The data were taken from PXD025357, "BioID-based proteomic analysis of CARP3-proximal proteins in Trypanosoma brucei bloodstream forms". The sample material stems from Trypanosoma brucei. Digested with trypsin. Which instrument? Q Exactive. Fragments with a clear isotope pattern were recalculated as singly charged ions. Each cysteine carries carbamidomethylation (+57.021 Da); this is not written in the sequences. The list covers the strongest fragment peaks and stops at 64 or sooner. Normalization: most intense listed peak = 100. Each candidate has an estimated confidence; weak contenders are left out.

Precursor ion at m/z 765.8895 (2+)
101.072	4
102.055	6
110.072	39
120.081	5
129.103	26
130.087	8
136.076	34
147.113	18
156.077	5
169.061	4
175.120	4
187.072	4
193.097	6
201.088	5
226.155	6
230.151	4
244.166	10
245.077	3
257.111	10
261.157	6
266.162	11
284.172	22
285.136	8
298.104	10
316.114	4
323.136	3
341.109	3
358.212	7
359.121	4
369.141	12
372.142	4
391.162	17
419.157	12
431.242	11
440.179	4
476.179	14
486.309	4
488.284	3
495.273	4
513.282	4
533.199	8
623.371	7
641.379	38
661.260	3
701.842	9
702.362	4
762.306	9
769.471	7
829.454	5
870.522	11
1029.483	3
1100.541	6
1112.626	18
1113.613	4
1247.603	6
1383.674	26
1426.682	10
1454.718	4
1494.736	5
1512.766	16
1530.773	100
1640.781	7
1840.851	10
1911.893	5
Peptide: [-17.0265]-QSGYGGQTKPIFHK [near certain]
Mods: cyclisation to pyroglutamate on the N-terminus; Molecular formula: C70H103N19O20; Theoretical neutral mass: 1529.7627 Da; Mass error: +1.2 ppm; Share of listed intensity explained: 64%; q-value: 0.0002; Protein's organism: Trypanosoma brucei; Measured neutral mass: 1529.764 Da; Stretches of unproven order: Q1-Y4, P10-I11
Labelled peaks:
| m/z | ion |
|---|---|
| 147.113 | y(1) |
| 284.172 | y(2) |
| 431.242 | y(3) |
| 641.379 | y(5) |
| 769.471 | y(6) |
| 870.522 | y(7) |
| 1112.626 | y(10) |
| 419.157 | b(4) |
| 476.179 | b(5) |
| 533.199 | b(6) |
| 661.260 | b(7) |
| 762.306 | b(8) |
| 1100.541 | b(11) |
| 1247.603 | b(12) |
| 129.103 | y(1)-H2O |
| 130.087 | y(1)-NH3 |
| 266.162 | y(2)-H2O |
| 391.162 | a(4) |
| 1530.773 | prec |
| 358.212 | internal QTK |
| 486.309 | internal KPIF |
| 495.273 | internal PIFH |
| 101.072 | Q immonium |
| 110.072 | H immonium |
| 120.081 | F immonium |
| 136.076 | Y immonium |